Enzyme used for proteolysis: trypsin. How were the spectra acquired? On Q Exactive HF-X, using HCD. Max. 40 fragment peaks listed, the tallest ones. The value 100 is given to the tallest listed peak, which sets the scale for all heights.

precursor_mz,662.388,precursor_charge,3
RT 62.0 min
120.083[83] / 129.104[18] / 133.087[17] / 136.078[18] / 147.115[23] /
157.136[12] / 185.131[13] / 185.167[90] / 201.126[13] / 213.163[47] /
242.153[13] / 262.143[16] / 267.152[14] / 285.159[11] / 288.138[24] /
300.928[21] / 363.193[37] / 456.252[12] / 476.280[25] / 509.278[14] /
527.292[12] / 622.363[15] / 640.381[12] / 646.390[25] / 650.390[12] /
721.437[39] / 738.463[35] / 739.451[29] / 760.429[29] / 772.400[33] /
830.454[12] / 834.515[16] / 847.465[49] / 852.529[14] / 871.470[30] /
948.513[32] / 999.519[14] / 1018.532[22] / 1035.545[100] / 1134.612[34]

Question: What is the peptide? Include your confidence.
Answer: VLNGLGIAIVSTSNGLLTDK
Confidence: 99%

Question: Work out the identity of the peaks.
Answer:
* 129.104 = y1-H2O
* 147.115 = y1
* 157.136 = int(IA-CO)
* 185.131 = int(IA)
* 185.167 = a2
* 213.163 = b2
* 242.153 = int(GIA)
* 262.143 = y2
* 285.159 = int(LNG)
* 363.193 = y3
* 476.280 = y4
* 646.390 = y6
* 650.390 = b7-NH3
* 721.437 = b8-NH3
* 738.463 = b8
* 760.429 = y7
* 834.515 = b9-NH3
* 847.465 = y8
* 948.513 = y9
* 1035.545 = y10
* 1134.612 = y11